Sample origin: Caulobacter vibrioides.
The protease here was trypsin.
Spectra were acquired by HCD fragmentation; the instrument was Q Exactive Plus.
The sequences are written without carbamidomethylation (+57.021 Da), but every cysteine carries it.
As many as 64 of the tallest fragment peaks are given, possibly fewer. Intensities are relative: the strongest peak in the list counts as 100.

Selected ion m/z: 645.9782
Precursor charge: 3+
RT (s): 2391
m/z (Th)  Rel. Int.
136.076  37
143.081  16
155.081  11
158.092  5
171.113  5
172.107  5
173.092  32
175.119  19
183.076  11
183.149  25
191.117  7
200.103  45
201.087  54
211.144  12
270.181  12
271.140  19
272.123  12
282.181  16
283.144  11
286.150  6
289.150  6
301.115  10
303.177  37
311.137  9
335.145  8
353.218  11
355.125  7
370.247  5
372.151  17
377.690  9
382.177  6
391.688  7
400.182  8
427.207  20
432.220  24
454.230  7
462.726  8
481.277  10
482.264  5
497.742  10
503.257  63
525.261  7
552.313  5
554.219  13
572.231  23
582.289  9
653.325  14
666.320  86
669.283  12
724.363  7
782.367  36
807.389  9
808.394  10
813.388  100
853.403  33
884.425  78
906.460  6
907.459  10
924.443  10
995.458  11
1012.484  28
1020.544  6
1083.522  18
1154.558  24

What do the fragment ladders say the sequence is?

Precursor: m/z 645.9782; charge: 3+; neutral mass: 1934.913 Da.

From the C-terminus, the y series, with water plus one proton (19.018) as its origin:
y1 175.119: +156.101 = R
y ion 303.177: +128.058 = a gap consistent with Q, or A + G
y ion 432.220: +129.043 = E
y ion 503.257: +71.037 = A
y ion 666.320: +163.063 = Y
y ion 813.388: +147.068 = F
y ion 884.425: +71.037 = A
y ion 1012.484: +128.059 = Q
y ion 1083.522: +71.038 = A
y ion 1154.558: +71.036 = A
From: last y ion; to: whole peptide (MH+); difference: 781.36 = an unresolved gap

With a proton (1.007) as the starting point, the b ladder from the N-terminus reads:
b2 201.087: +200.080 = a gap consistent with A + E
b3 272.123: +71.036 = A
b4 400.182: +128.059 = Q
b6 572.231: +172.049 = a gap consistent with D + G
b7 669.283: +97.052 = P
b8 782.367: +113.084 = L/I
b9 853.403: +71.036 = A
b10 924.443: +71.040 = A

These singly charged ions give only part of the sequence: <gap 200.080>AQ<gap 172.049>PLAAQAFYAE<gap 128.058>R. Each L may be isoleucine.

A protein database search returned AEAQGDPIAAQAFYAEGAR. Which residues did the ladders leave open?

- AE: calculated 200.080, observed 200.080
- GD: calculated 172.048, observed 172.049
- GA: calculated 128.059, observed 128.058
Whole peptide: calculated 1934.912 Da, measured 1934.913.

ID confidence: firm, 99%
Assignments: 136.076 = Y immonium | 143.081 = internal AA | 158.092 = y1-17 | 172.107 = internal AQ-28 | 173.092 = a2 | 175.119 = y1 | 183.076 = b2-18 | 183.149 = internal PI-28 | 200.103 = internal AQ | 201.087 = b2 | 211.144 = internal PI | 271.140 = internal AAQ | 272.123 = b3 | 282.181 = internal PIA | 283.144 = internal FY-28 | 286.150 = y3-17 | 301.115 = internal QGD | 303.177 = y3 | 311.137 = internal FY | 353.218 = internal PIAA | 372.151 = internal AQGD | 382.177 = internal AFY | 400.182 = b4 | 432.220 = y4 | 481.277 = internal PIAAQ | 497.742 = y9-18^2 | 503.257 = y5 | 552.313 = internal PIAAQA | 554.219 = b6-18 | 572.231 = b6 | 666.320 = y6 | 669.283 = b7 | 782.367 = b8 | 813.388 = y7 | 853.403 = b9 | 884.425 = y8 | 924.443 = b10 | 995.458 = y9-17 | 1012.484 = y9 | 1083.522 = y10 | 1154.558 = y11